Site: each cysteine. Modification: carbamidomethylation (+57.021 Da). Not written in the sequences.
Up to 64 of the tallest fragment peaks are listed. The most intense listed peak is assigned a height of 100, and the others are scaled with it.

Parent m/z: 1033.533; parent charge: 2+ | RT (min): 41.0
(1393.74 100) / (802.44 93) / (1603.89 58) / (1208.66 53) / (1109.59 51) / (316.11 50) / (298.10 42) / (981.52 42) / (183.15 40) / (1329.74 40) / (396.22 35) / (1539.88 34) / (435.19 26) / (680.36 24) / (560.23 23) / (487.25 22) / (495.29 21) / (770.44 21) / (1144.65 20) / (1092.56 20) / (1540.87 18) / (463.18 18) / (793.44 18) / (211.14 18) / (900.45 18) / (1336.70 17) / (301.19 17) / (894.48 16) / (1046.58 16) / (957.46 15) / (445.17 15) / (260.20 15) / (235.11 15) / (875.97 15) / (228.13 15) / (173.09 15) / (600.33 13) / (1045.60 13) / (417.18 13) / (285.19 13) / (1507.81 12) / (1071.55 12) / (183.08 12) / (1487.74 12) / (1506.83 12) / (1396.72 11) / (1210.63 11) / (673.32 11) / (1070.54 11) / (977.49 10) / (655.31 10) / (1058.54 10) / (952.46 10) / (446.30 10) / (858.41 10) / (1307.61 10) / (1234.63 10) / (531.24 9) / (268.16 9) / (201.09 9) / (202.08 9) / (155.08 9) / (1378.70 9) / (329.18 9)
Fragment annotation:
- 260.20: y(2) +IK
- 446.30: y(4) +SV
- 680.36: y(6) +SM(+15.99)
- 793.44: y(7) +L
- 894.48: y(8) +T
- 981.52: y(9) +S
- 1109.59: y(10) +Q
- 1208.66: y(11) +V
- 1336.70: y(12) +Q
- 1393.74: y(13) +G
- 1506.83: y(14) +I
- 1603.89: y(15) +P
- 802.44: y(15)++
- 875.97: y(16)++ +F
- 201.09: b(2) +EA
- 316.11: b(3) +D
- 463.18: b(4) +F
- 560.23: b(5) +P
- 673.32: b(6) +I
- 858.41: b(8) +GQ
- 957.46: b(9) +V
- 1092.56: y(10)-NH3
- 1144.65: y(11)-CH4SO
- 1329.74: y(13)-CH4SO
- 770.44: y(15)-CH4SO++
- 183.08: b(2)-H2O
- 298.10: b(3)-H2O
- 445.17: b(4)-H2O
- 655.31: b(6)-H2O
- 173.09: a(2)
- 435.19: a(4)
- 183.15: PI-CO internal
- 211.14: PI internal
- 228.13: QV internal
- 268.16: PIG internal
- 396.22: PIGQ internal
- 495.29: PIGQV internal
Top candidate: EADFPIGQVQSTLSM(+15.99)SVIK (prob. 90%)
Theoretical neutral mass: 2065.0402 Da; Share of listed intensity explained: 74%; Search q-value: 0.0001; Stretches of unproven order: E1-A2, S14-M15, S16-V17, I18-K19

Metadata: Source organism: Nicotiana benthamiana. Proteolysis: trypsin. Run on Q Exactive, fragmented with HCD.